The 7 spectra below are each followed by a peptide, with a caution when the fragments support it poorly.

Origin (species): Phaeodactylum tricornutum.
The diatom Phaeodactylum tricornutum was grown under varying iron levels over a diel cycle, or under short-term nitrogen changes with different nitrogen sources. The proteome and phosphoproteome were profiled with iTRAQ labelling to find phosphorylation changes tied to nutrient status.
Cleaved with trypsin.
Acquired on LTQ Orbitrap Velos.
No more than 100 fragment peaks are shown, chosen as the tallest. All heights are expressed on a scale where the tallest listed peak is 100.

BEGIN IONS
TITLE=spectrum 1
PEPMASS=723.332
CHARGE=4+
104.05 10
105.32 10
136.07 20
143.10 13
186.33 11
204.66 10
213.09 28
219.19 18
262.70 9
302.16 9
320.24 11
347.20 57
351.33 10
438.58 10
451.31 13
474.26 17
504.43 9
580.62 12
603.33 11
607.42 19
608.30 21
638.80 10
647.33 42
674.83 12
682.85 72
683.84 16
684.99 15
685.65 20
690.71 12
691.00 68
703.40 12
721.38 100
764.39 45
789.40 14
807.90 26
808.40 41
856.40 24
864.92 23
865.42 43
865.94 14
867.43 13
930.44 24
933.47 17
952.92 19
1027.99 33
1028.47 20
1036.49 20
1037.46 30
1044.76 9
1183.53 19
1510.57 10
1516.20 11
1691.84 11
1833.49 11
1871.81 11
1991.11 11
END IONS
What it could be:
1. [iTRAQ8plex]-SM[Oxidation]S[Phospho]LPDMNSYAAQQEDDK[iTRAQ8plex]R | 55%
2. [iTRAQ8plex]-S[Phospho]M[Oxidation]SLPDMNSYAAQQEDDK[iTRAQ8plex]R | 45%
These differ only in where the modification sits.
Assigned peaks for the leading candidate:
721.38 b4-H3PO4
682.85 y9(2+)
764.39 y10(2+)
865.42 y12(2+) M+1
647.33 y8(2+)
808.40 y11(2+) M+1
1027.99 y15-NH3(2+)
213.09 internal-PD
807.90 y11(2+)
930.44 y13(2+)
856.40 y12-NH3(2+)
864.92 y12(2+)
608.30 b3-H3PO4
136.07 Imm-Y
1036.49 y15(2+)
607.42 y2
933.47 b6-H3PO4
104.05 Imm-M

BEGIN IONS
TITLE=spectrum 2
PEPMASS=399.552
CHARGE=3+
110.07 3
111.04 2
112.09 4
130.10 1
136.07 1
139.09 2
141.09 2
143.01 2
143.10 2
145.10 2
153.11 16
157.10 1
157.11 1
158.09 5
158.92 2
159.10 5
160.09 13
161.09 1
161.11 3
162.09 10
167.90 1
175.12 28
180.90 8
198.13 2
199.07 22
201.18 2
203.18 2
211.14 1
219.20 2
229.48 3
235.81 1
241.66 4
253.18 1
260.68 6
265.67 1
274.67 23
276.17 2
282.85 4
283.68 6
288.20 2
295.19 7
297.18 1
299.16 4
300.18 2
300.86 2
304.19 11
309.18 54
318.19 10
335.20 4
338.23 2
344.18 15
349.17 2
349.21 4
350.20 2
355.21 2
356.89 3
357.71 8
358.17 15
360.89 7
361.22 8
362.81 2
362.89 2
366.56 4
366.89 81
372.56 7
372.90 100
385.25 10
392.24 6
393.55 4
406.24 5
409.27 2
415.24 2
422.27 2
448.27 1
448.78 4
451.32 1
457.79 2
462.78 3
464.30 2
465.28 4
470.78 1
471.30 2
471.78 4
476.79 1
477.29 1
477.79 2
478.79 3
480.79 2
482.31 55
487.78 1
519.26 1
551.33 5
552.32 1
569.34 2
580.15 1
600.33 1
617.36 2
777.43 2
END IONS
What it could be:
1. [iTRAQ8plex]-SRS[Phospho]PPLR | 98%
Explained intensity: 47%
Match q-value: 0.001
Assigned peaks:
366.89 p-H3PO4(3+)
482.31 y4
309.18 b3-H3PO4(2+)
175.12 y1
274.67 b2(2+)
358.17 b3(2+)
385.25 y3
357.71 b4-H3PO4(2+)
392.24 b1
158.09 y1-NH3
406.24 b5-H3PO4(2+)
551.33 y5-H3PO4
393.55 p-H2O(3+)
241.66 y4(2+)
112.09 Imm-R-NH3
465.28 y4-NH3
462.78 b6-H3PO4(2+)
464.30 y4-H2O
617.36 b3-H3PO4
349.17 b3-H2O(2+)
288.20 y2
276.17 y5-H3PO4(2+)
211.14 internal-PL
265.67 b2-H2O(2+)
157.11 y1-H2O

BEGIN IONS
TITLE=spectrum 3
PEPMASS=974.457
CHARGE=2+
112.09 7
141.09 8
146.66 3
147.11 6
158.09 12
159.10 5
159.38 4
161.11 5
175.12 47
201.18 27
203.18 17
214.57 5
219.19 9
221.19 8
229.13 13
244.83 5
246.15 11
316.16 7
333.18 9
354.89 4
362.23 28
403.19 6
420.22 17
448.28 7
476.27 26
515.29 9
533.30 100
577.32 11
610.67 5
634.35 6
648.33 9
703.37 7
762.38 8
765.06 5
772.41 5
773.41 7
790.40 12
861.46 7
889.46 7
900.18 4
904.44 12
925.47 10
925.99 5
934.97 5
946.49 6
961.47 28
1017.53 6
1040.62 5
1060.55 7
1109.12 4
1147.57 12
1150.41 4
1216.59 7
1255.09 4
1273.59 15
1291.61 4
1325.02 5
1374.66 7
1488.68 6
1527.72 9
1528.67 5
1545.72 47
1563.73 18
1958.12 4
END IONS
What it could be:
1. [iTRAQ8plex]-GNTGS[Phospho]SVGAANDLSSAR | 90%
2. [iTRAQ8plex]-GNTGSS[Phospho]VGAANDLSSAR | 10%
These differ only in where the modification sits.
Explained intensity: 65%
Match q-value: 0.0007
Assigned peaks for the leading candidate:
533.30 y5
175.12 y1
362.23 b1
961.47 y10
476.27 b2
420.22 y4
1273.59 y14-H3PO4
229.13 y2-NH3
158.09 y1-NH3
790.40 b6-H3PO4
904.44 y9
1147.57 y12
246.15 y2
577.32 b3
925.47 p-H3PO4(2+)
515.29 y5-H2O
333.18 y3
648.33 y6
762.38 y7
1216.59 y13-H3PO4
112.09 Imm-R-NH3
316.16 y3-NH3
448.28 a2
1374.66 y15-H3PO4
703.37 b5-H3PO4
1060.55 y11
889.46 b7-H3PO4
946.49 b8-H3PO4
634.35 b4
1017.53 b9-H3PO4
1488.68 y16-H3PO4
403.19 y4-NH3
1528.67 b13

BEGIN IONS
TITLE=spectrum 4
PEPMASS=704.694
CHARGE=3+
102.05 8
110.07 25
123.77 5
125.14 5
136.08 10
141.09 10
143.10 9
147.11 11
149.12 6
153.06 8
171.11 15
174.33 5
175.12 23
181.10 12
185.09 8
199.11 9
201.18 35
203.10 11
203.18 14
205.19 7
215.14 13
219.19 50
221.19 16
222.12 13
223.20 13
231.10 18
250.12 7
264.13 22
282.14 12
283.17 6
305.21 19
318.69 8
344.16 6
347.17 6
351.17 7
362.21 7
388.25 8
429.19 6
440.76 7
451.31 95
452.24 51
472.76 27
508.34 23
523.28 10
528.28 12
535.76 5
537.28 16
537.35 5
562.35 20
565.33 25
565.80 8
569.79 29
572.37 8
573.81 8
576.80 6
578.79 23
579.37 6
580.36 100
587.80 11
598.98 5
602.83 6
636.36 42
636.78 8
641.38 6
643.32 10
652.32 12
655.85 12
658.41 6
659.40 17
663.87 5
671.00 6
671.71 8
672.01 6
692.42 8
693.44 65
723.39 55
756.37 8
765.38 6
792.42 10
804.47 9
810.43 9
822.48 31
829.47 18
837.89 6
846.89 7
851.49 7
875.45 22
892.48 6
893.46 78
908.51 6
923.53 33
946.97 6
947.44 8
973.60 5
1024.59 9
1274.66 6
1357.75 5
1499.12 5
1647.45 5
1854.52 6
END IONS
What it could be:
1. [iTRAQ8plex]-M[Oxidation]IASST[Phospho]PTTELEK[iTRAQ8plex] | 95%
Explained intensity: 51%
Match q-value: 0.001
Assigned peaks:
580.36 y2
451.31 y1
893.46 b6-H3PO4
693.44 y3
723.39 b4
452.24 b1
636.36 b3
923.53 y5
822.48 y4
565.33 b2
562.35 y2-H2O
305.21 whole tag
231.10 internal-TE
659.40 b4-CH4SO
171.11 internal-PT-CO
181.10 internal-PT-H2O
203.10 internal-TT
643.32 y8-NH3(2+)
792.42 b5-H2O
199.11 internal-PT
804.47 y4-H2O
810.43 b5
1024.59 y6
572.37 b3-CH4SO
102.05 Imm-E
185.09 internal-TT-H2O
602.83 y8-H3PO4(2+)
429.19 internal-PTTE
765.38 y11-H2O(2+)
537.35 a2

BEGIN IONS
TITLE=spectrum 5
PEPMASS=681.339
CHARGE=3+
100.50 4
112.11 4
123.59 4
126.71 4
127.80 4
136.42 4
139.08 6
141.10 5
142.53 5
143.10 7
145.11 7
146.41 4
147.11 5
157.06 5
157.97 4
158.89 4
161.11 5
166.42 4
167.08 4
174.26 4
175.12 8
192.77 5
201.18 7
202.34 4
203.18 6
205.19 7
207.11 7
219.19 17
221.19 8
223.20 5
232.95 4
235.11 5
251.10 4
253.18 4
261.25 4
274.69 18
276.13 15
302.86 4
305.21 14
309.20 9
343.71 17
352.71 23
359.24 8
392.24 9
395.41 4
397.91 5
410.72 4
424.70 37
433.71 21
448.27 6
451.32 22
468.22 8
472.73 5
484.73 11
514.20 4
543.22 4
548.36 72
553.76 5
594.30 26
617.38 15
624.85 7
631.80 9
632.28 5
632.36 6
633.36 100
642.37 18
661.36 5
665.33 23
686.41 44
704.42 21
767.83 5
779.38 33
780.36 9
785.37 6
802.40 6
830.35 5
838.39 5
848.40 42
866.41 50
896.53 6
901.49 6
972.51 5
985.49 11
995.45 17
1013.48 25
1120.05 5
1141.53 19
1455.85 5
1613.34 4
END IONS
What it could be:
1. [iTRAQ8plex]-SSDANSFQVSS[Phospho]PK[iTRAQ8plex] | 99%
Explained intensity: 41%
Assigned peaks:
548.36 y2
866.41 b6
848.40 b6-H2O
779.38 b5
594.30 b3
1013.48 b7
665.33 b4
352.71 y4-H3PO4(2+)
451.32 y1
704.42 y4-H3PO4
1141.53 b8
274.69 y2(2+)
617.38 y3-H3PO4
305.21 whole tag
309.20 y3-H3PO4(2+)
392.24 b1
802.40 y4
785.37 y4-NH3

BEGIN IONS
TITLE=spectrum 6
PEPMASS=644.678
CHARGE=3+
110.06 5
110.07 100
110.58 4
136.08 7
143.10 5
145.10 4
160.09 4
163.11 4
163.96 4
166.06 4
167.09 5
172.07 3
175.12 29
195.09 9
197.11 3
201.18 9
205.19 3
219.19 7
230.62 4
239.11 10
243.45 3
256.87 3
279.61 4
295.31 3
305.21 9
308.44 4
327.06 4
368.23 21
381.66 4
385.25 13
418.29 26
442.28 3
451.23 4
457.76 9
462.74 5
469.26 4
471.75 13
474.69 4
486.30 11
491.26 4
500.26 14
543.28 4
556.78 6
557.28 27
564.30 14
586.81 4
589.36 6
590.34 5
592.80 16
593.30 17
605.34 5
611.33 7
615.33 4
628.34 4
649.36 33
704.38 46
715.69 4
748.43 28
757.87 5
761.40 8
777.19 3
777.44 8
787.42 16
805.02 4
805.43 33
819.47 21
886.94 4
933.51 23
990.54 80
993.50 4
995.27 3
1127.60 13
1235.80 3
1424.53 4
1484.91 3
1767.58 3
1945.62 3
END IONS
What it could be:
1. [iTRAQ8plex]-IGNDTHGNAVYTPLR | 99%
Explained intensity: 76%
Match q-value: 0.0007
Assigned peaks:
110.07 Imm-H
990.54 y9
704.38 b4
805.43 b5
649.36 y5
175.12 y1
748.43 y6
557.28 b8(2+)
418.29 b1
933.51 y8
819.47 y7
368.23 y3-NH3
593.30 b9(2+) M+1
787.42 b5-H2O
592.80 b9(2+)
564.30 y10(2+)
500.26 b7(2+)
385.25 y3
471.75 b6(2+)
1127.60 y10
486.30 y4
239.11 internal-TH
195.09 internal-HG
305.21 whole tag
136.08 Imm-Y
589.36 b3
462.74 b6-H2O(2+)
167.09 internal-HG-CO
757.87 y14(2+)
491.26 b7-H2O(2+)
172.07 internal-GN

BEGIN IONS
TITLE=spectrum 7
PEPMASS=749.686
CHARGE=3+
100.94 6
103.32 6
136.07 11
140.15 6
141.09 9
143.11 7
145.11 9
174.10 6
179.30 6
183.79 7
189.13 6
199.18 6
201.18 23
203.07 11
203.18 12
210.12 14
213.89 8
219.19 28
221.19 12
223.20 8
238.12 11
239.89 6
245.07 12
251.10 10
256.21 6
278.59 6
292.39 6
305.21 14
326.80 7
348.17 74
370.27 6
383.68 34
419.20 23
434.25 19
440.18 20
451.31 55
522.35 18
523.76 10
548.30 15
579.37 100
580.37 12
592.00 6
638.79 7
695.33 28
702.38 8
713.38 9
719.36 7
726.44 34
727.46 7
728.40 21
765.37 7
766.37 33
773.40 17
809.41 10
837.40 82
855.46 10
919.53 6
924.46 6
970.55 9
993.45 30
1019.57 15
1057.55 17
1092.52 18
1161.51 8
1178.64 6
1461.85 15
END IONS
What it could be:
1. [iTRAQ8plex]-ENM[Oxidation]AASS[Phospho]VSDEFGAK[iTRAQ8plex] | 70%
2. [iTRAQ8plex]-ENM[Oxidation]AAS[Phospho]SVSDEFGAK[iTRAQ8plex] | 25%
These differ only in where the modification sits.
Assigned peaks for the leading candidate:
579.37 y3
837.40 b5
451.31 y1
726.44 y4
766.37 b4
993.45 b7-H3PO4
695.33 b3
434.25 b1
522.35 y2
1092.52 b8-H3PO4
773.40 b5-CH4SO
1057.55 y7
548.30 b2
305.21 whole tag
203.07 internal-SD
809.41 a5